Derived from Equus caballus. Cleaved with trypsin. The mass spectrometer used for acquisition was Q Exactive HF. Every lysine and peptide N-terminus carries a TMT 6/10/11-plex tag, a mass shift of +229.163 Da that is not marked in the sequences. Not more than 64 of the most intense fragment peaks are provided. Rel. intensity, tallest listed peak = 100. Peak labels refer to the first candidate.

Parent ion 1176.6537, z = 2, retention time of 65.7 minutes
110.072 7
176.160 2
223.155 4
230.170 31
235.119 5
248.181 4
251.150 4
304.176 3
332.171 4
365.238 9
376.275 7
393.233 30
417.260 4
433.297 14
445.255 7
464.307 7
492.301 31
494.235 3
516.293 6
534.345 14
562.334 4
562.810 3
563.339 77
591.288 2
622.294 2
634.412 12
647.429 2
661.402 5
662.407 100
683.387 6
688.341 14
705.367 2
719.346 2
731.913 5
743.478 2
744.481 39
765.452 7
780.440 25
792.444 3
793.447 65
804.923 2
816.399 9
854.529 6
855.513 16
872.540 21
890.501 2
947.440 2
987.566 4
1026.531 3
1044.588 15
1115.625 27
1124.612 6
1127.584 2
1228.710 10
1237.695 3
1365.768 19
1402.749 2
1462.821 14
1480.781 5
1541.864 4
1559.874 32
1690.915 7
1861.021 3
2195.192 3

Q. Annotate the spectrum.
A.
376.275 y1 +K
433.297 y2 +G
534.345 y3 +T
647.429 y4 +L
744.481 y5 +P
872.540 y6 +Q
1044.588 y8 +GD
1115.625 y9 +A
1228.710 y10 +I
1462.821 y12 +PH
731.913 y12²⁺
1559.874 y13 +P
780.440 y13²⁺
1690.915 y14 +M
1861.021 y16 +AV
393.233 b1 +Y
492.301 b2 +V
563.339 b3 +A
662.407 b4 +V
793.447 b5 +M
890.501 b6 +P
1124.612 b8 +PH
1237.695 b9 +I
683.387 b11²⁺ +AG
1480.781 b12 +D
804.923 b13²⁺ +Q
854.529 y6-H2O
855.513 y6-NH3
1541.864 y13-H2O
365.238 a1
464.307 a2
634.412 a4
765.452 a5
223.155 int. HI-CO
235.119 int. PH
251.150 int. HI
332.171 int. PPH
445.255 int. PPHI
516.293 int. PPHIA
591.288 int. PHIAGD
110.072 immonium H
230.170 intact tag

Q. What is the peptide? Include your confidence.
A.
#1 YVAVMPPHIAGDQPLTGK (prob. 0.99)

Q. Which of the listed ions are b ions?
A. b1, b2, b3, b4, b5, b6, b8, b9, b11, b12 and b13.

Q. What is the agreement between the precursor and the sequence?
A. The computed m/z is 1176.6611; the error is therefore -6.3 ppm.

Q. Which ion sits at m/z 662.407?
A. m/z 662.407 is due to b4, that is, the first 4 residues (YVAV), charge 1+.